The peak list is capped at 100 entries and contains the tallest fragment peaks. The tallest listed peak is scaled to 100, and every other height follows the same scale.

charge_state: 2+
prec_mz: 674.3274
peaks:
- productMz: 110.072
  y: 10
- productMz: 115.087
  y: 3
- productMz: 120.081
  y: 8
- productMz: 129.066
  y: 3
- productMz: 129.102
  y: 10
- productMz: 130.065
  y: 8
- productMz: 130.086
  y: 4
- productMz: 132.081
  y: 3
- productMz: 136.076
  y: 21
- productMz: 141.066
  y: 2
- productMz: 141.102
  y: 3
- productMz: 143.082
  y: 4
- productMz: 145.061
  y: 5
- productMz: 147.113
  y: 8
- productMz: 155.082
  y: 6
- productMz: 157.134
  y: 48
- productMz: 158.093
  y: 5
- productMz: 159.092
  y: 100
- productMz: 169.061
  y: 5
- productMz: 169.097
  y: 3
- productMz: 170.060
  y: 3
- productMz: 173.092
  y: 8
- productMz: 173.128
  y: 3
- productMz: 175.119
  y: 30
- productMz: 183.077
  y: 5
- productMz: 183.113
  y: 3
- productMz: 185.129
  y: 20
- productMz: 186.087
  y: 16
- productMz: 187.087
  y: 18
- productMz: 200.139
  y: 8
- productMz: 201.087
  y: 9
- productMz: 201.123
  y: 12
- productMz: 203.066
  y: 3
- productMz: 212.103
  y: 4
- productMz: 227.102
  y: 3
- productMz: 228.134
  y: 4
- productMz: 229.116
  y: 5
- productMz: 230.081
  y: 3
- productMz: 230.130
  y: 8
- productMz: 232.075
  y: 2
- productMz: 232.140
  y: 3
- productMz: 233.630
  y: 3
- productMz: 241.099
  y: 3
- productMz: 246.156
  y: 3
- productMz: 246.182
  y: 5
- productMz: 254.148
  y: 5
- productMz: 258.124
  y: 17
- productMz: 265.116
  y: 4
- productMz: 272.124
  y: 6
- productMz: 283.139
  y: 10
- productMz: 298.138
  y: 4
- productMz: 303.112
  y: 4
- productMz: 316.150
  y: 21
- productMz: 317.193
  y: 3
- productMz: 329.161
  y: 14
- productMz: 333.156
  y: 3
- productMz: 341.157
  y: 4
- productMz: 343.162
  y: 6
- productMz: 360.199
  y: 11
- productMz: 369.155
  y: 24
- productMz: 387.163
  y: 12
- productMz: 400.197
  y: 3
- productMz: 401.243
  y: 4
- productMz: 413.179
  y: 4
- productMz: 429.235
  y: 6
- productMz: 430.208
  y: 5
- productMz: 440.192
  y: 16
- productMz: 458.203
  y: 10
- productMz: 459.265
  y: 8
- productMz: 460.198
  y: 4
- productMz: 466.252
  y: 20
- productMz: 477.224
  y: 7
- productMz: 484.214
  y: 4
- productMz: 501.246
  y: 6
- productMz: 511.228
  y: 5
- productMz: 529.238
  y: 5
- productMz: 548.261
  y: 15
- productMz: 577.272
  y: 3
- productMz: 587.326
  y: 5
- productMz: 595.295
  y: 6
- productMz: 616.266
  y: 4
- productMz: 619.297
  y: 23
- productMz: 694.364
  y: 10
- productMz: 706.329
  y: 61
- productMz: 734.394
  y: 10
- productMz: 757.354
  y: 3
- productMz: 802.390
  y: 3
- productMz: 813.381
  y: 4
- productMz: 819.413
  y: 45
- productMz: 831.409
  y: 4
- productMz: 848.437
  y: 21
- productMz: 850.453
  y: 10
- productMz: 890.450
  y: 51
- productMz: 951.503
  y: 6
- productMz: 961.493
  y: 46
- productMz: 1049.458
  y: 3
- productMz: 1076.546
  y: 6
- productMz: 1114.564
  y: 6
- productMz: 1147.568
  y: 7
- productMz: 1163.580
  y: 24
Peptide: EAWAALSAAC(+57.02)AAR
Chance of being right: 0.99
Molecular formula: C57H90N18O18S
Monoisotopic mass: 1346.6401 Da
Mass error: +0.1 ppm
Explained intensity: 60%
Backbone bonds with an ion: 11 of 12
Neutral mass: 1346.640 Da
Stretches of unproven order: E1-A2
Fragment annotation:
ion	m/z
y1	175.119
y2	246.156
y3	317.193
y4	477.224
y5	548.261
y6	619.297
y7	706.329
y8	819.413
y9	890.450
y10	961.493
y11	1147.568
b2	201.087
b3	387.163
b4	458.203
b5	529.238
y1-NH3	158.093
y4-NH3	460.198
y8-NH3	802.390
b2-H2O	183.077
b3-H2O	369.155
b4-H2O	440.192
b5-H2O	511.228
a2	173.092
a4	430.208
a5	501.246
internal AA-CO	115.087
internal AA	143.082
internal AL-CO	157.134
internal LS-CO	173.128
internal LS-H2O	183.113
internal AL	185.129
internal LS	201.123
internal AW-CO	230.130
internal AC(+57.02)	232.075
internal AW	258.124
internal AAC(+57.02)	303.112
internal AWA	329.161
internal AWAA	400.197
imm W	159.092

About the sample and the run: Organisms in this study: Spodoptera frugiperda and Trichoplusia ni. The sample: strain: Sf21; material: cells; extract: tryptic peptides, high pH reversed-phase prefractionated; method: MaxQuant Andromeda peak list, HCD FTMS. Enzymatic digestion was performed using trypsin. Multiply charged fragments may be listed at their singly charged m/z, since the data were charge-deconvoluted.